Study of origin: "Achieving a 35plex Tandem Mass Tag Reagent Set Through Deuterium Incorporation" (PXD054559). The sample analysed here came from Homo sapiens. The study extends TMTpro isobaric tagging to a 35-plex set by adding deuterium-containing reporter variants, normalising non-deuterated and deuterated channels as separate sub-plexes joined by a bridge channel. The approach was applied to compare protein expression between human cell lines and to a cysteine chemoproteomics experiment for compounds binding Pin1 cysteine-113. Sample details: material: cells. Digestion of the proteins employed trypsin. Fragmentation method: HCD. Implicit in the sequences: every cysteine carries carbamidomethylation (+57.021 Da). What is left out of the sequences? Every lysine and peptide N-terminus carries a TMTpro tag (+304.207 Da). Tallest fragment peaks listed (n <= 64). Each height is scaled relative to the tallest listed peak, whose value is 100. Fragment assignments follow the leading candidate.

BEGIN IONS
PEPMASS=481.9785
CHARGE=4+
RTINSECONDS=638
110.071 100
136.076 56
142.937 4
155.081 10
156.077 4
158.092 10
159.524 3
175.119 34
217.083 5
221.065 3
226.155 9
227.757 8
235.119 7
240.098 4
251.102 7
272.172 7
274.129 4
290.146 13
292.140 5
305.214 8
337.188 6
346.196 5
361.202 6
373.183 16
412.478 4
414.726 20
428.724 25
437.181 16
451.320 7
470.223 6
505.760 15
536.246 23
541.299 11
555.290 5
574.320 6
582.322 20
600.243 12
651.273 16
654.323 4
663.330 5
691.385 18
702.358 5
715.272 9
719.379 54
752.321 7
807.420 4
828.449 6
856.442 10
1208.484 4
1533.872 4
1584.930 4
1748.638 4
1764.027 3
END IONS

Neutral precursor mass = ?
Computed: 1923.885 Da. Method: (m/z − 1.00728) × 4.

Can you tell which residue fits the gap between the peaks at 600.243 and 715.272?
Taking the difference yields 115.029, in agreement with aspartate (D), residue mass 115.027.

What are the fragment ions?
175.119 y1 | 290.146 y2 | 437.181 y3 | 600.243 y4 | 715.272 y5 | 582.322 b2 | 719.379 b3 | 856.442 b4 | 428.724 b4^2 | 505.760 b6^2 | 555.290 b7^2 | 663.330 b9^2 | 158.092 y1-NH3 | 373.183 y3-CH4SO | 536.246 y4-CH4SO | 651.273 y5-CH4SO | 752.321 y6-CH4SO | 702.358 b3-NH3 | 654.323 b9-H2O^2 | 691.385 a3 | 155.081 int(PG) | 217.083 int(TD) | 235.119 int(HP) | 292.140 int(HPG) | 470.223 int(PGVTD) | 110.071 immonium H | 136.076 immonium Y | 305.214 cleaved tag

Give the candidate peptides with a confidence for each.
YNHHPGVTDYM[Oxidation]DR (very high, 99%)

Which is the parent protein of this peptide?
Mesoderm induction early response protein 3 (MIER3, Q7Z3K6), residues 344 to 356.

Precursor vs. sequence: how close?
The computed m/z is 481.9787; the error is therefore -0.5 ppm.

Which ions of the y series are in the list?
y1, y2, y3, y4 and y5.